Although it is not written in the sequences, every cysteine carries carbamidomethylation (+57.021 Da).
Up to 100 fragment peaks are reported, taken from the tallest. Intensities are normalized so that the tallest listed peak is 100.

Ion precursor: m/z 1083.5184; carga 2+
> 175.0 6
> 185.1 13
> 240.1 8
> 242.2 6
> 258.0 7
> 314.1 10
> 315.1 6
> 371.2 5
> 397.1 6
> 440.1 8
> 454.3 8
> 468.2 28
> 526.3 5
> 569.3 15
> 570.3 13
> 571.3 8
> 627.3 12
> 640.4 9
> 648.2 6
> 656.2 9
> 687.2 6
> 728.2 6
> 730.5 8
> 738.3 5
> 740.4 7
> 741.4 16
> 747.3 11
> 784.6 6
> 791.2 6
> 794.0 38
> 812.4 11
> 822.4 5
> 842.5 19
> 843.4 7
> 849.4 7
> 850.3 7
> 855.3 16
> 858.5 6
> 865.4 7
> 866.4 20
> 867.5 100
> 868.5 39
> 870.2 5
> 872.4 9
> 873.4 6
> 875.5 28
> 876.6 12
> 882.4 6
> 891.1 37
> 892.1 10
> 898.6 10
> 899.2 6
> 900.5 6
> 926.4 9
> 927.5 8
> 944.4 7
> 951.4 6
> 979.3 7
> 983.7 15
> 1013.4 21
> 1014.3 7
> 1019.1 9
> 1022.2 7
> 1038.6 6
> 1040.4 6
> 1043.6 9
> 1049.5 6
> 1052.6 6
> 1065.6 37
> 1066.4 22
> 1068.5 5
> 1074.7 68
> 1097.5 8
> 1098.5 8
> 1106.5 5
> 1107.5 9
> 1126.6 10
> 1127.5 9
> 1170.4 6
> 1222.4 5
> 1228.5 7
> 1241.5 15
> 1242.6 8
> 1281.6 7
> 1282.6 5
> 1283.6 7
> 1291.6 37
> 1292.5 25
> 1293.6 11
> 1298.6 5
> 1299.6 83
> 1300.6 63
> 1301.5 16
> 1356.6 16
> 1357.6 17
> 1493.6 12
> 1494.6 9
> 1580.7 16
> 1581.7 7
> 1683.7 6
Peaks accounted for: 185.1 y(1) | 240.1 b(3)-H2O | 258.0 b(3) | 440.1 b(5)-H2O | 468.2 y(4) | 569.3 y(5) | 640.4 y(6) | 656.2 b(7)-NH3 | 738.3 y(14)-H2O²⁺ | 741.4 y(7) | 747.3 y(14)²⁺ | 812.4 y(8) | 855.3 y(16)²⁺ | 898.6 y(17)²⁺ or b(18)²⁺ | 926.4 y(9) | 983.7 y(19)²⁺ | 1013.4 y(10) | 1014.3 y(10)+i | 1019.1 y(20)²⁺ | 1040.4 b(10) | 1074.7 precursor-H2O²⁺ | 1126.6 y(11) | 1127.5 y(11)+i | 1222.4 b(12)-H2O | 1241.5 y(12) | 1242.6 y(12)+i | 1356.6 y(13) | 1357.6 y(13)+i | 1493.6 y(14) | 1494.6 y(14)+i | 1580.7 y(15) | 1581.7 y(15)+i
Candidate sequences:
  EAGLSQSHDDLSNATATPSVR(+10.01) 99%
Modifications: a heavy SILAC label on R21 | Chemical formula: C81[13C]6H142N24[15N]4O36 | Intensity explained: 31% | Cleavages seen: 17 of 20 | Source protein: Phospholipid transfer protein C2CD2L (C2CD2L, O14523) | Location: 656-676 | Observed mass: 2165.022 Da | Order not fixed by the main ion series: L4-S5, P18-V20

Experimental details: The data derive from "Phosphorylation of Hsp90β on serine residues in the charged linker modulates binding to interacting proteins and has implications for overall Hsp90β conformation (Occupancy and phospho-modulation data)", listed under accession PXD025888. The sample comes from Homo sapiens. MS used: Orbitrap Fusion. MS2 resolution: low (0.5 m/z tolerance).